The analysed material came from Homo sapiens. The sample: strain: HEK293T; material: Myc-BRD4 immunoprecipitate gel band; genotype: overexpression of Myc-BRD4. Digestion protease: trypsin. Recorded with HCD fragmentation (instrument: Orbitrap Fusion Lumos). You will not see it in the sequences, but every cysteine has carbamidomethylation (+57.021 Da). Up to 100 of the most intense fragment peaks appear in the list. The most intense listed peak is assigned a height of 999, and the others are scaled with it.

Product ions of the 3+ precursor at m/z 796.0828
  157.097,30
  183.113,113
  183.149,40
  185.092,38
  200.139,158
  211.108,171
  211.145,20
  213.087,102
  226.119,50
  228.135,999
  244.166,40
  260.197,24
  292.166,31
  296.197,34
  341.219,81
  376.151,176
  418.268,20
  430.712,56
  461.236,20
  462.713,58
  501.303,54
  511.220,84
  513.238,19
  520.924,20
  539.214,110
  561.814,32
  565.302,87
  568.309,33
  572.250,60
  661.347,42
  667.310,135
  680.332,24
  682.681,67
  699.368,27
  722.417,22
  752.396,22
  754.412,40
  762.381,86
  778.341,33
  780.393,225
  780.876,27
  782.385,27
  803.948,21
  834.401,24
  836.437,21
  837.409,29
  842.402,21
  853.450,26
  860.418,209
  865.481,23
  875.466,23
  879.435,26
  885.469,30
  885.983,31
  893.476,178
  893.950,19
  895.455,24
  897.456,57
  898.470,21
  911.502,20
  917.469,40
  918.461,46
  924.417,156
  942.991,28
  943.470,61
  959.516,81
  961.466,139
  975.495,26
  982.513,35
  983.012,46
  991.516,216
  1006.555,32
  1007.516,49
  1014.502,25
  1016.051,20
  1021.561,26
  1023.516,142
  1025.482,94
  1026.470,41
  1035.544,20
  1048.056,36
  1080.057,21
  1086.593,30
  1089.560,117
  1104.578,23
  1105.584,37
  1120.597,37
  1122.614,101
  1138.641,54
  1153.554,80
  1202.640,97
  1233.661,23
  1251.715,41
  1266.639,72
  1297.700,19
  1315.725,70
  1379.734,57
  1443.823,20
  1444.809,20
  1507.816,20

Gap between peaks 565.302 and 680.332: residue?
With a residue mass of 115.027, aspartate (D) matches the gap of 115.030.

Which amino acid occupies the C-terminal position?
K, lysine.

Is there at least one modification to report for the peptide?
Yes, namely oxidation on M14 and oxidation on M16.

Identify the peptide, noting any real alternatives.
LNLPDYYKIIKTPM[+15.9949]DM[+15.9949]GTIK, almost certain, 99%

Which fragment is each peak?
| m/z | ion |
|---|---|
| 200.139 | a2+ |
| 211.108 | b2-NH3+ |
| 228.135 | b2+ |
| 260.197 | y2+ |
| 341.219 | b3+ |
| 376.151 | internal-PDY |
| 418.268 | y4+ |
| 430.712 | y8-CH4SO++ |
| 462.713 | y8++ |
| 501.303 | y5-CH4SO+ |
| 513.238 | y9++ |
| 539.214 | internal-PDYY |
| 565.302 | y5+ |
| 568.309 | internal-YYKI |
| 667.310 | internal-PDYYK |
| 680.332 | y6+ |
| 682.681 | y17+++ |
| 722.417 | y13-CH4SO++ |
| 754.412 | y13++ |
| 780.393 | internal-PDYYKI |
| 860.418 | y8-CH4SO+ |
| 879.435 | b7+ |
| 917.469 | y15++ |
| 924.417 | y8+ |
| 961.466 | y9-CH4SO+ |
| 991.516 | y17-CH4SO++ |
| 1007.516 | b8+ |
| 1014.502 | y17-H2O++ |
| 1023.516 | y17++ |
| 1025.482 | y9+ |
| 1048.056 | y18-CH4SO++ |
| 1080.057 | y18++ |
| 1089.560 | y10-CH4SO+ |
| 1120.597 | b9+ |
| 1153.554 | y10+ |
| 1202.640 | y11-CH4SO+ |
| 1266.639 | y11+ |
| 1315.725 | y12-CH4SO+ |
| 1379.734 | y12+ |
| 1443.823 | y13-CH4SO+ |
| 1444.809 | b12-H2O+ |
| 1507.816 | y13+ |